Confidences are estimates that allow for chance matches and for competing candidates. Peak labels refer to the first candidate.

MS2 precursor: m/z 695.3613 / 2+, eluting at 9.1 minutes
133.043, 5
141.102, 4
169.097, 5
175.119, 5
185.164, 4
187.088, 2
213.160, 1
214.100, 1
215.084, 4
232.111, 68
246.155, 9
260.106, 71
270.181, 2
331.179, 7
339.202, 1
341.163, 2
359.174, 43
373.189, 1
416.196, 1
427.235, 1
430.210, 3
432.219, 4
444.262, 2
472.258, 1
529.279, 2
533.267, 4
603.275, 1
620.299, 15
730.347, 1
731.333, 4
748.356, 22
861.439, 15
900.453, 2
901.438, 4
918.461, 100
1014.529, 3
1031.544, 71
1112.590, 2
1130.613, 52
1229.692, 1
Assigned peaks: 133.043 is a1, 175.119 is y1, 185.164 is int(VI-CO), 213.160 is int(VI), 232.111 is a2, 246.155 is y2, 260.106 is b2, 270.181 is int(VIG), 331.179 is a3, 341.163 is b3-H2O, 359.174 is b3, 432.219 is y4, 444.262 is a4, 472.258 is b4, 529.279 is b5, 533.267 is y5, 603.275 is y6-NH3, 620.299 is y6, 730.347 is y7-H2O, 731.333 is y7-NH3, 748.356 is y7, 861.439 is y8, 900.453 is y9-H2O, 901.438 is y9-NH3, 918.461 is y9, 1031.544 is y10, 1130.613 is y11, 1229.692 is y12
Proposed peptide: C[Carbamidomethyl]VVIGLQSTGEAR
Match confidence: near certain, 99%
Competing matches: nothing close
PTMs: carbamidomethylation on C1
Formula: C57H100N18O20S
Mass error: -0.1 ppm
Intensity explained: 95%
Backbone bonds with an ion: 11 of 12
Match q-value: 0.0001
Measured neutral mass: 1388.708 Da

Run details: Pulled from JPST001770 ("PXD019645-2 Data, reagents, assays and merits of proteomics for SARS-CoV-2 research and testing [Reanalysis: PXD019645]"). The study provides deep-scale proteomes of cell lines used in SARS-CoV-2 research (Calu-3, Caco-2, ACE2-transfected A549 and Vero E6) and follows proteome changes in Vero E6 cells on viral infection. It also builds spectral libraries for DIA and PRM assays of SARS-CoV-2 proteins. Cleavage enzyme: trypsin. Spectrometer: Orbitrap Fusion Lumos.